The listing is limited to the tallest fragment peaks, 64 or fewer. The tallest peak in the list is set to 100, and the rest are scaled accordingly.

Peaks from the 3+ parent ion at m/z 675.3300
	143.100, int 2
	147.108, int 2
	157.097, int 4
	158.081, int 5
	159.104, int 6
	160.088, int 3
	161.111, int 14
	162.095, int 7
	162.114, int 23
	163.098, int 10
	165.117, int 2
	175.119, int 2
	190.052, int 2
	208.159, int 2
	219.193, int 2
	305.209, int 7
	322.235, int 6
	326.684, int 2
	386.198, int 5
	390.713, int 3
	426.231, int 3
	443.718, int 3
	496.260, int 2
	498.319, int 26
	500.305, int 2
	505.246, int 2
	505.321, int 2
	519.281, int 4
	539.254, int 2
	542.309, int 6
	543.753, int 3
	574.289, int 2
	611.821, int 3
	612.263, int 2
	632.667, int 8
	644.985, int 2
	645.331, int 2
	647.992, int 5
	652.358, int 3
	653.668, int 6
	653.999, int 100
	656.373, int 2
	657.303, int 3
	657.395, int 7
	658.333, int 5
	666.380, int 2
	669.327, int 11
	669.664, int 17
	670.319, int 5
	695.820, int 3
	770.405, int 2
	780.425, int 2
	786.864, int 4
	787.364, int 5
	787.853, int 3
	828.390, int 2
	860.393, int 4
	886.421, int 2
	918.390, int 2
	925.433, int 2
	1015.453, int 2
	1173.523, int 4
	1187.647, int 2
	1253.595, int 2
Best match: [iTRAQ8plex]-TVM[Oxidation]QASAEDHM[Oxidation]ALQR (confident, 99%)
Mods: an iTRAQ 8-plex tag on the N-terminus, oxidation on M3 and oxidation on M11 | Error: -4.3 ppm | Cleavages seen: 10 of 14 | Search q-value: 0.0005 | Species: Phaeodactylum tricornutum | Residues whose order the peaks leave open: T1-V2, M11-Q14
Peak annotations: parent-CH4SO 3+ at 653.999, parent-NH3 3+ at 669.664, parent-H2O 3+ at 669.327, whole tag at 305.209, y6 2+ at 386.198, y10 at 1173.523, b10 2+ at 695.820, y7 2+ at 443.718, y9 2+ at 543.753, b3 at 652.358, y1 at 175.119, b9 at 1253.595, y8 at 1015.453, y7 at 886.421, b4 at 780.425, b2 at 505.321, b14 2+ at 925.433

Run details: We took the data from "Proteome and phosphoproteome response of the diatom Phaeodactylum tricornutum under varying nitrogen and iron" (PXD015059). The specimen is from Phaeodactylum tricornutum. Sample details: material: cells. Proteolysis was carried out with trypsin. The instrument was LTQ Orbitrap Velos.